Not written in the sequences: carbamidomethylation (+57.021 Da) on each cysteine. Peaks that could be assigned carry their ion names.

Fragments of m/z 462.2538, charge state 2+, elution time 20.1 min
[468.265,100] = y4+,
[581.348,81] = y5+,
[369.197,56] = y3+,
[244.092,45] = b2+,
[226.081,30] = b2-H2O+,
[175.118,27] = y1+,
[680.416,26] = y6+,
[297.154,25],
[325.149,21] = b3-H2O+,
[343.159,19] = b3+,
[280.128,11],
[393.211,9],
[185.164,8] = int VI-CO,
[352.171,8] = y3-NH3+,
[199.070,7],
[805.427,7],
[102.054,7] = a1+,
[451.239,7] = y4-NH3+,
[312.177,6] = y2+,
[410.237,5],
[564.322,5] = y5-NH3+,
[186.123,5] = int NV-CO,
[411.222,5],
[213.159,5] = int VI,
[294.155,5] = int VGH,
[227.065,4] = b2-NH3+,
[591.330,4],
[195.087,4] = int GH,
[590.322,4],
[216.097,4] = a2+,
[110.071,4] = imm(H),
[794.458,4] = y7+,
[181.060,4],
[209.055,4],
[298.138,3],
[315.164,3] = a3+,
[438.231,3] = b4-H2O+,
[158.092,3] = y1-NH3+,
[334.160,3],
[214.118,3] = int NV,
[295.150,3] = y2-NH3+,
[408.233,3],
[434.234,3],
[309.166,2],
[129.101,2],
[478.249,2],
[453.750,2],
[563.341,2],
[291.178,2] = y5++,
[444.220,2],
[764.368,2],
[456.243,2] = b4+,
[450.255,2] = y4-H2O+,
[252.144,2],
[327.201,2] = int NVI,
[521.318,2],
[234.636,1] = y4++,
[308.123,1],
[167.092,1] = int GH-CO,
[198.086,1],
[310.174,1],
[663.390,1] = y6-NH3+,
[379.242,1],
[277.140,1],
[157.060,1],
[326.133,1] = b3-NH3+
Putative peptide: ENVIVGHR
Posterior probability: 99%
PTMs: none
Theoretical neutral mass: 922.4985 Da
Precursor mass error: -5.9 ppm
Matched intensity: 81%
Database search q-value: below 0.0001
Source protein: DNA-directed RNA polymerase subunit beta' (rpoC, A5FIJ4)
Protein's organism: Flavobacterium johnsoniae
Residues whose order the peaks leave open: none

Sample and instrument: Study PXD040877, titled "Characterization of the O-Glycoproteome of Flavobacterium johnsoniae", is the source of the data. organism=Flavobacterium johnsoniae UW101. The sample: strain: UW101; material: soluble fraction; extract: SDS-PAGE gel bands, trypsin digest. Proteolysis: trypsin. Instrument = Orbitrap Fusion Lumos.